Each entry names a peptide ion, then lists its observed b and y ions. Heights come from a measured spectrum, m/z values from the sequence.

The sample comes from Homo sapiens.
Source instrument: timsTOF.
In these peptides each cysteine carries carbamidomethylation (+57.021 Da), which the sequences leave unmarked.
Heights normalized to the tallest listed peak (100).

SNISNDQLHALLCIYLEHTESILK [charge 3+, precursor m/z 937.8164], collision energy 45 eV
<pre>
202.08 / 82 b2;
260.20 / 38 y2;
315.17 / 33 b3;
402.20 / 33 b4;
414.23 / 51 y7²⁺;
460.31 / 86 y4;
478.76 / 39 y8²⁺;
535.30 / 74 y9²⁺;
597.30 / 18 b11²⁺;
616.83 / 22 y10²⁺;
631.27 / 100 b6;
653.84 / 28 b12²⁺;
690.40 / 11 y6;
733.86 / 77 b13²⁺;
827.46 / 27 y7;
871.93 / 49 b15²⁺;
872.41 / 17 b8;
901.99 / 38 y15²⁺;
928.47 / 35 b16²⁺;
956.50 / 50 y8;
1009.47 / 22 b9;
1027.06 / 34 y17²⁺;
1061.52 / 53 b18²⁺;
1069.59 / 14 y9;
1080.51 / 16 b10;
1112.05 / 44 b19²⁺;
1148.60 / 46 y19²⁺;
1205.63 / 53 y20²⁺;
1232.65 / 19 y10;
1249.14 / 12 y21²⁺;
1305.68 / 15 y22²⁺;
1306.68 / 37 b12
</pre>

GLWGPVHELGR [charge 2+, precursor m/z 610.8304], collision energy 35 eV
<pre>
345.22 / 71 y3;
357.19 / 44 b3;
474.27 / 78 y4;
610.33 / 39 b6;
611.33 / 86 y5;
710.39 / 59 y6;
747.39 / 22 b7;
807.45 / 48 y7;
864.47 / 100 y8;
989.52 / 37 b9;
1050.55 / 44 y9
</pre>

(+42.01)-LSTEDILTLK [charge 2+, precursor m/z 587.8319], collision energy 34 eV
<pre>
260.20 / 93 y2;
361.24 / 100 y3;
474.33 / 27 y4;
587.41 / 44 y5;
588.25 / 71 b5;
701.34 / 73 b6;
814.42 / 38 b7;
915.47 / 48 b8
</pre>

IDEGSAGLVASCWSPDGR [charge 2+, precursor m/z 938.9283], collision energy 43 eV
<pre>
444.22 / 98 y4;
531.25 / 83 y5;
630.27 / 67 b7;
717.33 / 69 y6;
743.36 / 56 b8;
842.43 / 62 b9;
877.36 / 100 y7;
913.46 / 65 b10;
964.39 / 38 y8;
1035.43 / 56 y9;
1134.50 / 80 y10;
1304.61 / 62 y12;
1375.64 / 61 y13
</pre>